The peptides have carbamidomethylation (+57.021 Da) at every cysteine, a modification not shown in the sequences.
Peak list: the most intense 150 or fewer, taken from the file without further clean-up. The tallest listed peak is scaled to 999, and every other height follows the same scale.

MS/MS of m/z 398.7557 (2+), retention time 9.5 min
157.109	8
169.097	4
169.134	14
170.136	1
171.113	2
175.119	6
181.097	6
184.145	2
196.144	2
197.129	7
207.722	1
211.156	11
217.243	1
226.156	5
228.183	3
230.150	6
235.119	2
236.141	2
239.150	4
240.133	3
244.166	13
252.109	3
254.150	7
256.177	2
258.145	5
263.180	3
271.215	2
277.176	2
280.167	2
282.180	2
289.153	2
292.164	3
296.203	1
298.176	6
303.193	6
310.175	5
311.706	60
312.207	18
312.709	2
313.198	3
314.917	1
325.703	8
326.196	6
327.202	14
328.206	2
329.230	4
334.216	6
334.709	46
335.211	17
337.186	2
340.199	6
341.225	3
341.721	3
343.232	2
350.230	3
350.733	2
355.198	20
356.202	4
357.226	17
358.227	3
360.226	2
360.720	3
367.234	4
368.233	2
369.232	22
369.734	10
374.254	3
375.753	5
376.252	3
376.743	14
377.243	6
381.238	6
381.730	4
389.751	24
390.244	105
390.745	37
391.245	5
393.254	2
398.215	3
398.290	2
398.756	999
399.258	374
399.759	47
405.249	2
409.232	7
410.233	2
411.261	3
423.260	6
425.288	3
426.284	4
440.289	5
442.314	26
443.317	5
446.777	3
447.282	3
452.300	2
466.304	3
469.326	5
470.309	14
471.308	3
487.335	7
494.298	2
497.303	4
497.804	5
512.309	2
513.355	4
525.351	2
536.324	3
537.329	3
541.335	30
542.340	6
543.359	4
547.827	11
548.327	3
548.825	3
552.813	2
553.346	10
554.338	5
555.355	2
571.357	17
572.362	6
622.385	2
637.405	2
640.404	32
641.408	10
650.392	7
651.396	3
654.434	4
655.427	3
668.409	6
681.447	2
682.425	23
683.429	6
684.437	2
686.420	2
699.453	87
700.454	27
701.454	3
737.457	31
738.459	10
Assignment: no peptide assigned
Observed mass: 795.497 Da

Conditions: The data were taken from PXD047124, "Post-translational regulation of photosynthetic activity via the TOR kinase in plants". This one is from Nicotiana benthamiana. Sample details: material: leaf; treatment: AZD-8055 (TOR inhibitor); dose: 10 µM. The protease here was trypsin. Mass spectrometer: Q Exactive. Fragmentation method: HCD.